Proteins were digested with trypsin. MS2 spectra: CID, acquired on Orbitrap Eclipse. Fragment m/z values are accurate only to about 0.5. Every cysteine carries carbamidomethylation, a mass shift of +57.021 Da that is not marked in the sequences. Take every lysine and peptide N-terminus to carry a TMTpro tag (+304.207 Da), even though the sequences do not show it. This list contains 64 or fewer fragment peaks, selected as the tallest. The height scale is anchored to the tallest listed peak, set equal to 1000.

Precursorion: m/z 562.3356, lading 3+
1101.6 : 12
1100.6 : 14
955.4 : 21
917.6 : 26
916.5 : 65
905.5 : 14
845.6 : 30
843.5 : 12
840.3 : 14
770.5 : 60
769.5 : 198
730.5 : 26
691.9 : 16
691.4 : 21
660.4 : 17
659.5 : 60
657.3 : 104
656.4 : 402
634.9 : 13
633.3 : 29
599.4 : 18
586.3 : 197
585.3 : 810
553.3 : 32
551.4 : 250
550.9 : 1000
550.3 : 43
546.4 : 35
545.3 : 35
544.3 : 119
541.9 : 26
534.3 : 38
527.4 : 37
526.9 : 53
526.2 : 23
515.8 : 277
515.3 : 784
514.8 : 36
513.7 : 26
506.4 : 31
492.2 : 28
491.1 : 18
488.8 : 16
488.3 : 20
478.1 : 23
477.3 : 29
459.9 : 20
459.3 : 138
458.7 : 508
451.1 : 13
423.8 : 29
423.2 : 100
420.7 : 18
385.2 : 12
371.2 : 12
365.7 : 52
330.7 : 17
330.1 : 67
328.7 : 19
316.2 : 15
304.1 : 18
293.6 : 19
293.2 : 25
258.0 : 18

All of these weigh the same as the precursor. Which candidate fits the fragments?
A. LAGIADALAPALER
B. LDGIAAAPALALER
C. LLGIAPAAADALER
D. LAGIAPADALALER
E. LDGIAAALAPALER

The answer is LAGIADALAPALER, option A. Count of matched b and y ions: 20 for A, 9 for B, 2 for C, 9 for D and 14 for E.

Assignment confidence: very high, 99%
Annotation:
- y5++, 293.2
- b6++, 423.2
- b7++, 458.7
- y4+, 488.3
- b8-H2O++, 506.4
- y10++, 513.7
- b8++, 515.3
- b9-H2O++, 541.9
- b3+, 546.4
- b9++, 550.9
- y5+, 585.3
- y5+ isotope, 586.3
- y6+, 656.4
- y6+ isotope, 657.3
- b4+, 659.5
- b4+ isotope, 660.4
- b12++, 691.4
- b5+, 730.5
- y7+, 769.5
- y7+ isotope, 770.5
- b6+, 845.6
- b7+, 916.5
- b7+ isotope, 917.6
- y9+, 955.4